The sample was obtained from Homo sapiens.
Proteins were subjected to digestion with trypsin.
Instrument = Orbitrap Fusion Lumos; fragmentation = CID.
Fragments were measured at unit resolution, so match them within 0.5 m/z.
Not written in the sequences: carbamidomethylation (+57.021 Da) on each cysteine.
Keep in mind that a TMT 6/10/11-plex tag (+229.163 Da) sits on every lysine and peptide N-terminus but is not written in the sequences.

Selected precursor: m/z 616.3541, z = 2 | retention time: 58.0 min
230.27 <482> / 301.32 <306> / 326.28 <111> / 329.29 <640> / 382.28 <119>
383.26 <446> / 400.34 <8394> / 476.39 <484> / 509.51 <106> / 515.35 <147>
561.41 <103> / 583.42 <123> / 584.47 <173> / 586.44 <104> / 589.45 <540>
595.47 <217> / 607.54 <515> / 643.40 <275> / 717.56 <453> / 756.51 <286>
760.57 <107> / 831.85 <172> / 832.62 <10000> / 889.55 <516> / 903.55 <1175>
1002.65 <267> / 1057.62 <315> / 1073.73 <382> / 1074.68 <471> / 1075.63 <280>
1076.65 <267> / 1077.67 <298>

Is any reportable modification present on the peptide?
None to report.

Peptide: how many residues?
Number of residues: 9.

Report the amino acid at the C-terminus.
R, arginine.

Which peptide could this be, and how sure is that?
VFLQDGPAR - firm, 99%

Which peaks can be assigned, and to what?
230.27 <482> n/a / 301.32 <306> a_1 / 326.28 <111> y_3-17 / 329.29 <640> b_1 / 382.28 <119> n/a
383.26 <446> y_4-17 / 400.34 <8394> y_4 / 476.39 <484> b_2 / 509.51 <106> n/a / 515.35 <147> n/a
561.41 <103> n/a / 583.42 <123> n/a / 584.47 <173> n/a / 586.44 <104> n/a / 589.45 <540> b_3
595.47 <217> n/a / 607.54 <515> prec-18^2 / 643.40 <275> y_6 / 717.56 <453> b_4 / 756.51 <286> y_7
760.57 <107> n/a / 831.85 <172> n/a / 832.62 <10000> b_5 / 889.55 <516> b_6 / 903.55 <1175> y_8
1002.65 <267> n/a / 1057.62 <315> b_8 / 1073.73 <382> n/a / 1074.68 <471> n/a / 1075.63 <280> n/a
1076.65 <267> n/a / 1077.67 <298> n/a